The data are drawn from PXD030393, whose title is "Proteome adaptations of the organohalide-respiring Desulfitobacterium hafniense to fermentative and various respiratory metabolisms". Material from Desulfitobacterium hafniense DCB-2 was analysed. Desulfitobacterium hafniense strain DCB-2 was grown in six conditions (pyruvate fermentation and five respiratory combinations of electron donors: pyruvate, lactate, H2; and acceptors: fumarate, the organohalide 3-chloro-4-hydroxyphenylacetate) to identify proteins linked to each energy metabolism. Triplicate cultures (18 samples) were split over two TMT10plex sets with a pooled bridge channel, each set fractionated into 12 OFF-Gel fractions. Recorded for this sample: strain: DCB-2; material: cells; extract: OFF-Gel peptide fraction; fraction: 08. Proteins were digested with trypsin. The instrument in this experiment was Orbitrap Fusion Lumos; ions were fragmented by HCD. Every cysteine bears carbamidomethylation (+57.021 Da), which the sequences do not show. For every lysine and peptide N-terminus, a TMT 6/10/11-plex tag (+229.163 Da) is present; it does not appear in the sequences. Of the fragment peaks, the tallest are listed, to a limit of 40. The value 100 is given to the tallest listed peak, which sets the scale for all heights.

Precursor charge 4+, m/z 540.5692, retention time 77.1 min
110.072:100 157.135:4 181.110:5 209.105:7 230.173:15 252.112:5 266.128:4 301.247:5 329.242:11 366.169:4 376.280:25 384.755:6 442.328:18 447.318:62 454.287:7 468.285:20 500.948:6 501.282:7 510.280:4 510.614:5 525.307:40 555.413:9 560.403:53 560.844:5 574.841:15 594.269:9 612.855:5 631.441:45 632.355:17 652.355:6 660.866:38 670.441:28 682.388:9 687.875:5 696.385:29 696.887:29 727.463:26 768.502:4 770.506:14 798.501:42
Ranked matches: {"VLIDGAHNVDGAHALAK": 0.99}
Mods: only the fixed ones
Chemical formula: C90[13C]8H161N25[15N]2O27
Calculated monoisotopic mass: 2158.2264 Da
Intensity explained: 93%
Bonds covered: 16 of 16
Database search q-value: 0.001
Protein: tetrahydrofolate synthase (Dhaf_4360, B8FVG3)
Location: 334-350
Precursor neutral mass: 2158.248 Da
Stretches of unproven order: none
Labelled peaks: 376.280 [y1] | 447.318 [y2] | 560.403 [y3] | 631.441 [y4] | 768.502 [y5] | 384.755 [y5^2+] | 612.855 [y10^2+] | 329.242 [b1] | 442.328 [b2] | 555.413 [b3] | 670.441 [b4] | 727.463 [b5] | 798.501 [b6] | 468.285 [b7^2+] | 525.307 [b8^2+] | 574.841 [b9^2+] | 632.355 [b10^2+] | 660.866 [b11^2+] | 696.385 [b12^2+] | 510.280 [b13^3+] | 652.355 [b11-NH3^2+] | 687.875 [b12-NH3^2+] | 301.247 [a1] | 770.506 [a6] | 181.110 [int. AH-CO] | 209.105 [int. AH] | 252.112 [int. HN] | 266.128 [int. GAH] | 110.072 [H immonium] | 230.173 [tag ion] | 510.614 [b13^3+ isotope] | 696.887 [b12^2+ isotope]